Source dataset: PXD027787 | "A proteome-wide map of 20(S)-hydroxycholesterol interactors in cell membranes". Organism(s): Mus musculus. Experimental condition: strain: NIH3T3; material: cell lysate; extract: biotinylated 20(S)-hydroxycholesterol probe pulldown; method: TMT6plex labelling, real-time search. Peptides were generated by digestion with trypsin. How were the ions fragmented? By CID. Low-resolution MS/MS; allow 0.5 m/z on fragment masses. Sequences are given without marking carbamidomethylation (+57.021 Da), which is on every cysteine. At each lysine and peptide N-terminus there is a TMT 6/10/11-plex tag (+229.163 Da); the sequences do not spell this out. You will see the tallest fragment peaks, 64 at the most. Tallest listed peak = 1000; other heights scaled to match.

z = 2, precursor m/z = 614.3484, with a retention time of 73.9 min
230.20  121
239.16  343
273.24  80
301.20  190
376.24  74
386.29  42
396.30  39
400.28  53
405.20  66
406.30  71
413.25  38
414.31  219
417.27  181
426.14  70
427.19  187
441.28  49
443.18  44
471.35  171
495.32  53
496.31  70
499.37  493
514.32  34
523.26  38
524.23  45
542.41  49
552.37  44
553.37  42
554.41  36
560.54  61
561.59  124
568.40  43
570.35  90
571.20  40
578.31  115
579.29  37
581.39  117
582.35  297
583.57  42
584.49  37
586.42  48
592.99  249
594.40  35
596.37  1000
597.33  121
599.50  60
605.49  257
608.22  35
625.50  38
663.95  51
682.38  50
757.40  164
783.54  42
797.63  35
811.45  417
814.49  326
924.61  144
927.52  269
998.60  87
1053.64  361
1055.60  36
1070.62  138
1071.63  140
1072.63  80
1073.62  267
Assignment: ALGPGGELER (0.99)
PTMs: only the fixed ones; Calculated mass: 1226.6822 Da; Cleavages seen: 9 of 9; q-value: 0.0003; Order taken from the database: none
Matched peaks: 273.24 -> a1, 301.20 -> b1, 386.29 -> a2, 396.30 -> b2-H2O, 400.28 -> y3-NH3, 414.31 -> b2, 417.27 -> y3, 471.35 -> b3, 568.40 -> b4, 605.49 -> precursor-H2O(2+), 625.50 -> b5, 682.38 -> b6, 757.40 -> y7, 811.45 -> b7, 814.49 -> y8, 924.61 -> b8, 927.52 -> y9, 1053.64 -> b9